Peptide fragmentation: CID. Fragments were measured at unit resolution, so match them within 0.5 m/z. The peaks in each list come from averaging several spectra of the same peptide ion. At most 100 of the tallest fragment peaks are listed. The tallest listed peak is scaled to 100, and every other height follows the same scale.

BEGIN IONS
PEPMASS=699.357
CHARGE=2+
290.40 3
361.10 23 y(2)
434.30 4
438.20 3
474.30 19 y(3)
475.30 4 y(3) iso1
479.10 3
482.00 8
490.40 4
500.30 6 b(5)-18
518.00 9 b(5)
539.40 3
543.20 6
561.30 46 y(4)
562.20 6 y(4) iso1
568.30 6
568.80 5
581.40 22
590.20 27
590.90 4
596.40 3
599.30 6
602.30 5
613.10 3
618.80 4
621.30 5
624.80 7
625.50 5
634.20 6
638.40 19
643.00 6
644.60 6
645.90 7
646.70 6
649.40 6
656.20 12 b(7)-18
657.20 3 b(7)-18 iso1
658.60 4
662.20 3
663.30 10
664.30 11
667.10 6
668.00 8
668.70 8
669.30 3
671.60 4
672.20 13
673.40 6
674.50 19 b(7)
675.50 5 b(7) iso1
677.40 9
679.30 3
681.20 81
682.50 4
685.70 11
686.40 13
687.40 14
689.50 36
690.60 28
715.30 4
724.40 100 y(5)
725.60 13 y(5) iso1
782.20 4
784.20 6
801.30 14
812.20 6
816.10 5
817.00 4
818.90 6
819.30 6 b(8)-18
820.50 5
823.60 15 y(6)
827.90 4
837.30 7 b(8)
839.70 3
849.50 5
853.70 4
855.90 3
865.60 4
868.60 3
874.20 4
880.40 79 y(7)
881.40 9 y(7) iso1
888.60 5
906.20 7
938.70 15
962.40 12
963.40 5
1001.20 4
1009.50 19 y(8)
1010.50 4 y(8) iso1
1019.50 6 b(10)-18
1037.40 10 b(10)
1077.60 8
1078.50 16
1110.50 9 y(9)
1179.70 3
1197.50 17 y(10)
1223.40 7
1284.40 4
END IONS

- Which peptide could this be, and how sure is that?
  ISSTEGVYSLWR 99%

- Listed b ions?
  b5, b7, b8 and b10.

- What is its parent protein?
  Uncharacterized mitochondrial carrier C8C9.12c (SPAC8C9.12c, O14281), residues 68 to 79.

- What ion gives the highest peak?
  Ion: y(5). m/z: 724.40. Corresponds to the last 5 residues (YSLWR), charge 1+.

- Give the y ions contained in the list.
  y2, y3, y4, y5, y6, y7, y8, y9 and y10.